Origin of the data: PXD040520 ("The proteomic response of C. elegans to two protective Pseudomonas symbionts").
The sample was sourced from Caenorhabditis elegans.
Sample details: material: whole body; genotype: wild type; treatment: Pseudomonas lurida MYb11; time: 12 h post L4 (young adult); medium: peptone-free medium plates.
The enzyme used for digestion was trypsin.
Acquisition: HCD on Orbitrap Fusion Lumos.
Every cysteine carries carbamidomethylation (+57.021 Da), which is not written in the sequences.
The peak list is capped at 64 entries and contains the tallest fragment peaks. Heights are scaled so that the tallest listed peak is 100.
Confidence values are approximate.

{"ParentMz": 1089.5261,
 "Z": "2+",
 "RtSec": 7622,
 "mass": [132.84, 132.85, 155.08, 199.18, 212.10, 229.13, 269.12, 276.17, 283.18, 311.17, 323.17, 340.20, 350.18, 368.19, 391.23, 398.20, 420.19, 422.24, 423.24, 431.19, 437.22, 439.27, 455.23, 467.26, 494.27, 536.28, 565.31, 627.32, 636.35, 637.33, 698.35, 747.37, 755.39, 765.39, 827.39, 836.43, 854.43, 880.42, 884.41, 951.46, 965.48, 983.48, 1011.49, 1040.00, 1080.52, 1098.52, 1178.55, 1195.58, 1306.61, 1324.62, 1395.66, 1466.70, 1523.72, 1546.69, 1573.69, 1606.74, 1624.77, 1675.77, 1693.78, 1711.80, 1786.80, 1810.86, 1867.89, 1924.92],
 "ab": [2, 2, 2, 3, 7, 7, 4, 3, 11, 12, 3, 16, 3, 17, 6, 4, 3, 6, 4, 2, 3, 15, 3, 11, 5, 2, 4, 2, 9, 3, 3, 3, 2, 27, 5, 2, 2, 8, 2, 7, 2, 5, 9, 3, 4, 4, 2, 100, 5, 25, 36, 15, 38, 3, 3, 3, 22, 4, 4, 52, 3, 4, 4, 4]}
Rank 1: VGPGGVSTGAAEPFADEAAAFTR [high, 99%]
Precursor error: -0.6 ppm; Intensity explained: 88%; Bonds covered: 21 of 22; Species: Caenorhabditis elegans; Observed mass: 2177.038 Da; Stretches of unproven order: T22-R23
Peak labels:
276.17  y2+
423.24  y3+
494.27  y4+
565.31  y5+
636.35  y6+
765.39  y7+
880.42  y8+
951.46  y9+
1098.52  y10+
1195.58  y11+
1324.62  y12+
1395.66  y13+
1466.70  y14+
1523.72  y15+
1624.77  y16+
1711.80  y17+
1810.86  y18+
1867.89  y19+
1924.92  y20+
1011.49  y21++
1040.00  y22++
311.17  b4+
368.19  b5+
467.26  b6+
854.43  b11+
983.48  b12+
1178.55  y11-NH3+
1306.61  y12-H2O+
1606.74  y16-H2O+
1693.78  y17-H2O+
350.18  b5-H2O+
536.28  b7-H2O+
637.33  b8-H2O+
836.43  b11-H2O+
965.48  b12-H2O+
283.18  a4+
340.20  a5+
439.27  a6+
155.08  int(GP)
212.10  int(GPG)
269.12  int(GPGG)
398.20  int(PGGVS)
431.19  int(PFAD)